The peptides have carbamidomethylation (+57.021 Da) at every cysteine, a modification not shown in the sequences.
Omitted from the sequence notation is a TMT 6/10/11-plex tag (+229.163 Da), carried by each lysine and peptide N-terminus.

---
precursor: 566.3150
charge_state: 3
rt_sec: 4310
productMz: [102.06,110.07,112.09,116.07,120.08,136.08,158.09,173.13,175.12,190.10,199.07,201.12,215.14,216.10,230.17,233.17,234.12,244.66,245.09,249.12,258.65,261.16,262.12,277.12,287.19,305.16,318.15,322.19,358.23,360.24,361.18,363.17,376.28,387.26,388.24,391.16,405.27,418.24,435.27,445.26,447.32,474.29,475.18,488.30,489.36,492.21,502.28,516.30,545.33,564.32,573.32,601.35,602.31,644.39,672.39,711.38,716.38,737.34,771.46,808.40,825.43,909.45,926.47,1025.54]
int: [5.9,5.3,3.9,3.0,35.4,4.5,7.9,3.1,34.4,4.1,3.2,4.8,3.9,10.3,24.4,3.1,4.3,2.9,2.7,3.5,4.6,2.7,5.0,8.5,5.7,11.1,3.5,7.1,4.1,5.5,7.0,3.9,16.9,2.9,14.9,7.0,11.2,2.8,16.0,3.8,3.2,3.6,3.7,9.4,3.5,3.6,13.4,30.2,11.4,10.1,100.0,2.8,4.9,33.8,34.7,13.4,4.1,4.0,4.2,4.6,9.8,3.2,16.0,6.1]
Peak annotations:
102.06  immonium E
112.09  immonium R-NH3
120.08  immonium F
158.09  y1-NH3
173.13  internal VT-CO
175.12  y1
201.12  internal VT
216.10  internal TN
230.17  whole tag
233.17  internal IF-CO
234.12  internal NF-CO
249.12  internal FE-CO
261.16  internal IF
262.12  internal NF
277.12  internal FE
287.19  b1
305.16  y2-NH3
322.19  y2
360.24  a2
363.17  internal TNF
388.24  b2
391.16  internal NFE
418.24  y3-NH3
435.27  y3
488.30  a3
492.21  internal TNFE
516.30  b3
545.33  a4
564.32  y4
573.32  b4
644.39  a5
672.39  b5
711.38  y5
771.46  b6
808.40  y6-NH3
825.43  y6
909.45  y7-NH3
926.47  y7
1025.54  y8
Sequences that fit:
- GTQGVVTNFEIFR (prob. 99%)
Formula: C74[13C]4H122N19[15N]O22
Calculated monoisotopic mass: 1695.9147 Da
Error: +5.0 ppm
Backbone bonds with an ion: 12 of 12
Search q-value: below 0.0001
From protein: Eukaryotic translation initiation factor 3 subunit B (Eif3b, Q8JZQ9)
Protein positions: 525-537
Neutral mass: 1695.923 Da
Order not shown by the fragments: none

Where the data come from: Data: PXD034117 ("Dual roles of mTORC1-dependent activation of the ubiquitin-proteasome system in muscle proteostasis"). Sampled organism(s): Mus musculus. Enzyme used for proteolysis: trypsin. The experiment used Q Exactive HF as its mass spectrometer.